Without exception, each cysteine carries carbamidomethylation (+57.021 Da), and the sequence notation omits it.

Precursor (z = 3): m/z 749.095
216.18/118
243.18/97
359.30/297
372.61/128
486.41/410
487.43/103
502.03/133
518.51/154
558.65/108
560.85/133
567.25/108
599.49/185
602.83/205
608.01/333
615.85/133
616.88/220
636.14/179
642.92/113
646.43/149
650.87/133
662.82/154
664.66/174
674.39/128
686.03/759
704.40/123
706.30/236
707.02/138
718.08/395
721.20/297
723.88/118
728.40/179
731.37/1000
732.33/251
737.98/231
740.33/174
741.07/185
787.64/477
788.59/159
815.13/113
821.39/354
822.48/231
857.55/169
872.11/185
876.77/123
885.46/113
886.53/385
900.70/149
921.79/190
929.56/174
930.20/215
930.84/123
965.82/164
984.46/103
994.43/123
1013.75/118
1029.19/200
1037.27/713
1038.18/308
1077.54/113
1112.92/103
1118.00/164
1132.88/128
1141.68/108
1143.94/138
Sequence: no confident match
Neutral mass: 2244.263 Da

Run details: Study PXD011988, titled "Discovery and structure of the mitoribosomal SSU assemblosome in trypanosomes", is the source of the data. Source species: Trypanosoma brucei brucei TREU927. Recorded for this sample: strain: TREU927; material: affinity-purified mitoribosomal small subunit assembly intermediate. Digestion of the proteins employed trypsin. Which instrument? LTQ Orbitrap Elite. MS2 resolution: low (0.5 m/z tolerance).